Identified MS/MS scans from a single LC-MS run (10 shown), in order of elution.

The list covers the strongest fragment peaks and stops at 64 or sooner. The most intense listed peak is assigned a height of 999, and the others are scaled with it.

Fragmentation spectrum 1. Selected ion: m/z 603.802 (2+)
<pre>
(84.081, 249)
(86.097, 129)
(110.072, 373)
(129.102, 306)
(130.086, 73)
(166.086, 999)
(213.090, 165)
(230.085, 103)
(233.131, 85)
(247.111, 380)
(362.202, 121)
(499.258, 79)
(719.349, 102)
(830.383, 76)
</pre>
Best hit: VM(+15.99)IQGYHGTGK 0.90
Precursor neutral mass: 1205.589 Da
Assignments: 84.081 = imm. K-NH3 | 86.097 = imm. L/I | 110.072 = imm. H | 129.102 = y1-H2O | 130.086 = y1-NH3 | 247.111 = b2 | 362.202 = y4 | 499.258 = y5 | 719.349 = y7 | 830.383 = y8-NH3

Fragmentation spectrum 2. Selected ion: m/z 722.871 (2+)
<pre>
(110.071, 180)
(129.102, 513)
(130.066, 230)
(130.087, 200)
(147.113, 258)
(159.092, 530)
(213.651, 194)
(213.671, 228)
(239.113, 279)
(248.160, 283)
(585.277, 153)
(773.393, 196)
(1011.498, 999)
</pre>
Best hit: THYRQPIDWTK 0.90
Precursor neutral mass: 1443.727 Da
Assignments: 110.071 = imm. H | 129.102 = y1-H2O | 130.087 = y1-NH3 | 147.113 = y1 | 159.092 = imm. W | 239.113 = b2 | 248.160 = y2 | 1011.498 = b8

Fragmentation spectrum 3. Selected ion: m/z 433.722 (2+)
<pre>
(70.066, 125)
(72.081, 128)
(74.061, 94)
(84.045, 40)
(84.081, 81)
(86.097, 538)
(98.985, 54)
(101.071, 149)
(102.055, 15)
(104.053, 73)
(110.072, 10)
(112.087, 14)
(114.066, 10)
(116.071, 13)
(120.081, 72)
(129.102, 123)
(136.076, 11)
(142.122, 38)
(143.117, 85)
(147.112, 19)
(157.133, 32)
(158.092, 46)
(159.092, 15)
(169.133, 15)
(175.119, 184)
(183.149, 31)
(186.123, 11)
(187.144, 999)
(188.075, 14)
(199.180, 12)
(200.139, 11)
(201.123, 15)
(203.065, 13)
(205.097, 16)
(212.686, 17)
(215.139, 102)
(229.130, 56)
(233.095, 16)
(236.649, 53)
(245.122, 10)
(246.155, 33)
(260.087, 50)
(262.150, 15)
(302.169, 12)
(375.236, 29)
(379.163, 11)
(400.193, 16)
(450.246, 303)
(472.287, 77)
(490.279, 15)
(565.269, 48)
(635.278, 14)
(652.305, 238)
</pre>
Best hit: TLSDGFAR 0.99
Precursor neutral mass: 865.429 Da
Assignments: 74.061 = a1 | 86.097 = imm. L/I | 112.087 = imm. R-NH3 | 120.081 = imm. F | 158.092 = y1-NH3 | 175.119 = y1 | 187.144 = a2 | 201.123 = internal LS | 203.065 = internal SD | 205.097 = internal GF | 215.139 = b2 | 229.130 = y2-NH3 | 246.155 = y2 | 260.087 = internal SDG | 302.169 = b3 | 450.246 = y4 | 565.269 = y5 | 635.278 = y6-NH3 | 652.305 = y6

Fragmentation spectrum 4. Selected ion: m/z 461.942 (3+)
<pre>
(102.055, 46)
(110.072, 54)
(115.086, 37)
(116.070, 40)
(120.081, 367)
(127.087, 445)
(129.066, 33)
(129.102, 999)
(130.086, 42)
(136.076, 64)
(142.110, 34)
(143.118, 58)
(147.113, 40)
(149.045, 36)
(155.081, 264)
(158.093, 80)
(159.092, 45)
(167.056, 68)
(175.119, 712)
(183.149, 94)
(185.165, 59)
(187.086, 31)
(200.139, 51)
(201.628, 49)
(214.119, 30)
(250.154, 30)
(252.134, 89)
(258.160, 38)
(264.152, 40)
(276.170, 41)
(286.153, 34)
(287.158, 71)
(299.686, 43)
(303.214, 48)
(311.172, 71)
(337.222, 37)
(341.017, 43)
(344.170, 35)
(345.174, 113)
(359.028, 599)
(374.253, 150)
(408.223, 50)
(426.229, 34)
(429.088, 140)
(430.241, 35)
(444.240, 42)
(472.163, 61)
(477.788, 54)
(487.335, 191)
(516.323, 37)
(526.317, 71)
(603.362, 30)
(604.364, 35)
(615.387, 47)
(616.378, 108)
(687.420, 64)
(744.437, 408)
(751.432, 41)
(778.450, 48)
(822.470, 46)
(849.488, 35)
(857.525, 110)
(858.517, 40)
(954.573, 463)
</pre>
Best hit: FKGPPIGAEIAKR 0.99
Precursor neutral mass: 1382.804 Da
Assignments: 102.055 = imm. E | 120.081 = imm. F | 127.087 = internal GP-CO | 129.066 = internal GA | 155.081 = internal GP | 158.093 = y1-NH3 | 175.119 = y1 | 200.139 = internal AK | 252.134 = internal GPP | 258.160 = b2-H2O | 264.152 = b5²⁺ | 276.170 = b2 | 299.686 = y5-H2O²⁺ | 303.214 = y2 | 374.253 = y3 | 430.241 = b4 | 477.788 = y9²⁺ | 487.335 = y4 | 526.317 = y10²⁺ | 616.378 = y5 | 687.420 = y6 | 744.437 = y7 | 857.525 = y8 | 954.573 = y9

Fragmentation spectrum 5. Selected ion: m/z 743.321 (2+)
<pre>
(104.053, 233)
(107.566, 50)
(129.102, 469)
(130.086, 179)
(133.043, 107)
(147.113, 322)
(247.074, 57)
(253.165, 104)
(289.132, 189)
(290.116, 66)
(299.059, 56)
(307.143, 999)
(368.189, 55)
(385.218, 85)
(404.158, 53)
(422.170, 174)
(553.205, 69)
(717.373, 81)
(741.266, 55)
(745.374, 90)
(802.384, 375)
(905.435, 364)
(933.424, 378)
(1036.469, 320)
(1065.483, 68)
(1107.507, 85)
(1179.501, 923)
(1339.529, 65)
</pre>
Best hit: LRDMTGAGMMDC(+57.02)K 0.99
Precursor neutral mass: 1484.627 Da
Assignments: 104.053 = imm. M | 129.102 = y1-H2O | 130.086 = y1-NH3 | 133.043 = imm. C(cam) | 147.113 = y1 | 247.074 = internal DM | 253.165 = b2-NH3 | 289.132 = y2-H2O | 290.116 = y2-NH3 | 307.143 = y2 | 368.189 = b3-NH3 | 385.218 = b3 | 404.158 = y3-H2O | 422.170 = y3 | 553.205 = y4 | 717.373 = a7 | 741.266 = y6 | 745.374 = b7 | 802.384 = b8 | 905.435 = a9 | 933.424 = b9 | 1179.501 = b11 | 1339.529 = b12

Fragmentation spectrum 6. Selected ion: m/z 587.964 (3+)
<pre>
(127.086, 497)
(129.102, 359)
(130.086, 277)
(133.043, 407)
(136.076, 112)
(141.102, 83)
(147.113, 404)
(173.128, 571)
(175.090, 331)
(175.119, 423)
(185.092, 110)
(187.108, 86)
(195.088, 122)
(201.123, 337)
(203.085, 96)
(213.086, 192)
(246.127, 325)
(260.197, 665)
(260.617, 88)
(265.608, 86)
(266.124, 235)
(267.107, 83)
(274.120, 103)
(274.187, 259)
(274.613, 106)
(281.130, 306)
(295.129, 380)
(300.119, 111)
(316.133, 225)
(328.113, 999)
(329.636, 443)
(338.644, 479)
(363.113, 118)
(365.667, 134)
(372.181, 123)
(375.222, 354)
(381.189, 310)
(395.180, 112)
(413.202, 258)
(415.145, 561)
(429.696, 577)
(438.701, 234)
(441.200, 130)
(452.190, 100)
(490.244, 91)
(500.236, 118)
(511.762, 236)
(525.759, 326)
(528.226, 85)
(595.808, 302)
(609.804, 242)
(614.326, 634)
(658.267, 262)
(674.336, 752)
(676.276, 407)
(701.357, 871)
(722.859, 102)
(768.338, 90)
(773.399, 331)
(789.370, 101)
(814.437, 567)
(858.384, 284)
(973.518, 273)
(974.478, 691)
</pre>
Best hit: AGHEGHSISLVSPDDLK 0.99
Precursor neutral mass: 1760.870 Da
Assignments: 129.102 = y1-H2O | 130.086 = y1-NH3 | 147.113 = y1 | 260.197 = y2 | 266.124 = b3 | 295.129 = b6²⁺ | 300.119 = internal SPD | 328.113 = internal PDD | 329.636 = b7-H2O²⁺ | 338.644 = b7²⁺ | 375.222 = y3 | 395.180 = b8²⁺ | 415.145 = internal SPDD | 429.696 = b9-H2O²⁺ | 438.701 = b9²⁺ | 441.200 = internal PDDL | 452.190 = b5 | 490.244 = y4 | 658.267 = b7-H2O | 674.336 = y6 | 676.276 = b7 | 773.399 = y7 | 789.370 = b8 | 858.384 = b9-H2O | 973.518 = y9

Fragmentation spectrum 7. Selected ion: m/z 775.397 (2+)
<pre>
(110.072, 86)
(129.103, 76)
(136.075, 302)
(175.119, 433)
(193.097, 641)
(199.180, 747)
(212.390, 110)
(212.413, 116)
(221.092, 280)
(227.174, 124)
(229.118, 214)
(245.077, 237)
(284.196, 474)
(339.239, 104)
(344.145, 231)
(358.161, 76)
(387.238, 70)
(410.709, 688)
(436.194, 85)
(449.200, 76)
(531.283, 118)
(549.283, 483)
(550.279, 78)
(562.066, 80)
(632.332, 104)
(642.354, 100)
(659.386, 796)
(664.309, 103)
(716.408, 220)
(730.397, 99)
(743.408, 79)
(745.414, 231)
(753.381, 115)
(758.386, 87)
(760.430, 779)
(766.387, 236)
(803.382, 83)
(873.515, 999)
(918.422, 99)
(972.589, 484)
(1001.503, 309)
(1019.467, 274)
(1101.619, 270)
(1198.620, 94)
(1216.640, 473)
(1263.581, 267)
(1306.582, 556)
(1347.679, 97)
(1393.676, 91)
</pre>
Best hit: LIGMVTDRDITC(+57.02)R 0.99
Precursor neutral mass: 1548.779 Da
Assignments: 175.119 = y1 | 199.180 = a2 | 227.174 = b2 | 284.196 = b3 | 410.709 = y6²⁺ | 436.194 = y3 | 549.283 = y4 | 664.309 = y5 | 766.387 = precursor-H2O²⁺ | 803.382 = y6-NH3 | 918.422 = y7-NH3 | 1001.503 = b9 | 1019.467 = y8-NH3 | 1198.620 = b11-NH3 | 1306.582 = y11-NH3
Apparently also in the isolation window: GYIDEVITPSATRK, 2+, precursor 775.42. Ions: 221.092 = b2 | 449.200 = b4 | 659.386 = y6 | 760.430 = y7 | 873.515 = y8 | 972.589 = y9 | 1101.619 = y10

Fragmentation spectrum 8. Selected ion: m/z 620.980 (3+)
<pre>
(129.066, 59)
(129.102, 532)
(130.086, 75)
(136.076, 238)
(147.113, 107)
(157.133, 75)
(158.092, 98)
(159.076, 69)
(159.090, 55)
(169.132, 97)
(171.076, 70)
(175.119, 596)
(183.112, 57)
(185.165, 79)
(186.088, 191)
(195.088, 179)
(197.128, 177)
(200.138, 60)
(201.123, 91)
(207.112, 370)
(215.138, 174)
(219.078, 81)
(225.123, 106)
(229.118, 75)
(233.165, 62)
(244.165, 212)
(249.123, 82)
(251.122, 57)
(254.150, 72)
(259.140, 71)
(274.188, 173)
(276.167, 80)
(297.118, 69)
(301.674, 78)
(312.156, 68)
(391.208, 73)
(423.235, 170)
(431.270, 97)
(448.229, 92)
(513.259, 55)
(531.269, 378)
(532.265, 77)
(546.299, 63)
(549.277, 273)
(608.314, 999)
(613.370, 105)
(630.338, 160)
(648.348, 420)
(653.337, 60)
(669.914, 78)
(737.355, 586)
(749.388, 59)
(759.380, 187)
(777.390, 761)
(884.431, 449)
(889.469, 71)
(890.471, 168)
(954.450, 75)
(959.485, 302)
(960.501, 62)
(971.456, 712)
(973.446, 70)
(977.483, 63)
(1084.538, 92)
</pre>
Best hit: HGPVGTVELSFEGQFTR 0.99
Precursor neutral mass: 1859.918 Da
Assignments: 158.092 = y1-NH3 | 159.076 = internal GT | 169.132 = internal PV-CO | 175.119 = y1 | 183.112 = internal TV-H2O | 186.088 = internal GQ | 195.088 = b2 | 197.128 = internal PV | 201.123 = internal TV | 229.118 = internal VE | 249.123 = internal FT | 254.150 = internal GPV | 259.140 = y2-NH3 | 276.167 = y2 | 391.208 = b4 | 423.235 = y3 | 448.229 = b5 | 531.269 = b6-H2O | 549.277 = b6 | 608.314 = y5 | 630.338 = b7-H2O | 648.348 = b7 | 737.355 = y6 | 749.388 = a8 | 759.380 = b8-H2O | 777.390 = b8 | 884.431 = y7 | 890.471 = b9 | 959.485 = b10-H2O | 971.456 = y8 | 1084.538 = y9

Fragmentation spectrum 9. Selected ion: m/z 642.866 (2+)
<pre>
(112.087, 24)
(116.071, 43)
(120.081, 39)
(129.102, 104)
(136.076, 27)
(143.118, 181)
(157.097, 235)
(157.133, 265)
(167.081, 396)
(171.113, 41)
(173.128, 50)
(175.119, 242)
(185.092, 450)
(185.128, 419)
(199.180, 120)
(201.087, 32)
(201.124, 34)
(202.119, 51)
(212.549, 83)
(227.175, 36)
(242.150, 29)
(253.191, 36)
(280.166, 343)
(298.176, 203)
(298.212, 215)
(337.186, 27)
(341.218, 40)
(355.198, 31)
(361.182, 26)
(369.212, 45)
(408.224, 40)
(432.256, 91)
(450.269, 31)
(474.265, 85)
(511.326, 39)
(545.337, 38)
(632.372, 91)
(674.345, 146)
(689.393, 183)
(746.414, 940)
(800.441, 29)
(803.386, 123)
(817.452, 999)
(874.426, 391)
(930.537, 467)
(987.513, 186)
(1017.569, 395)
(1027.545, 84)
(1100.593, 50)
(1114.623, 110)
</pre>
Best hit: ALLIAEAELGER 0.90
Precursor neutral mass: 1283.717 Da
Assignments: 112.087 = imm. R-NH3 | 157.133 = a2 | 175.119 = y1 | 185.128 = b2 | 298.212 = b3 | 361.182 = y3 | 474.265 = y4 | 674.345 = y6 | 803.386 = y7 | 874.426 = y8 | 987.513 = y9 | 1100.593 = y10

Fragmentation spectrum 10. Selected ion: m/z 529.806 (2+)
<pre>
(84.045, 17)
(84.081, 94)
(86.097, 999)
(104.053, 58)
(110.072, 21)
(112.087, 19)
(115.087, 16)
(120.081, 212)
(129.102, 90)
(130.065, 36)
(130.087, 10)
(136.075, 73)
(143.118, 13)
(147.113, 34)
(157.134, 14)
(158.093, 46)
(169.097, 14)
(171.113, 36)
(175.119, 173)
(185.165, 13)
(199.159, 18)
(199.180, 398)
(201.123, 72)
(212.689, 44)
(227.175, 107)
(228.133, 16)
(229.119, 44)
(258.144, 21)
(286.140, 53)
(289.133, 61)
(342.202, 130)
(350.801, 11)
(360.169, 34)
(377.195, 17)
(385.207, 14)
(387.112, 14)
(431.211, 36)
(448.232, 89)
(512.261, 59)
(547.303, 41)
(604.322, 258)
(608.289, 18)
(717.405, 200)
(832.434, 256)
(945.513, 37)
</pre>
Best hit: LLDLGVAAMR 0.99
Precursor neutral mass: 1057.597 Da
Assignments: 86.097 = imm. L/I | 104.053 = imm. M | 112.087 = imm. R-NH3 | 143.118 = internal LG-CO | 158.093 = y1-NH3 | 171.113 = internal LG | 175.119 = y1 | 199.180 = a2 | 201.123 = internal LD-CO | 227.175 = b2 | 228.133 = internal GVA | 229.119 = internal LD | 286.140 = internal DLG | 289.133 = y2-NH3 | 342.202 = b3 | 360.169 = y3-NH3 | 377.195 = y3 | 385.207 = internal DLGV | 431.211 = y4-NH3 | 448.232 = y4 | 547.303 = y5 | 604.322 = y6 | 717.405 = y7 | 832.434 = y8 | 945.513 = y9

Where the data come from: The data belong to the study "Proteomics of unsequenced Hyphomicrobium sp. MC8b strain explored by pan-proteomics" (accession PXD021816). The sample was sourced from Hyphomicrobium sp. MC8b. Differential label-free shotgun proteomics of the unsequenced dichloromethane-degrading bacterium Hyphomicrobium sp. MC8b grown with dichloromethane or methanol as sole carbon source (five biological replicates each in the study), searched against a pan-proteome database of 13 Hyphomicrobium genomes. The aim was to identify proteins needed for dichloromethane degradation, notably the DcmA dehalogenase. Conditions of this sample: strain: MC8b; material: cells; medium: mineral minimal medium; time: exponential phase; genome: PRJEB40967. Proteins were cut into peptides with trypsin. Instrument | Q Exactive HF.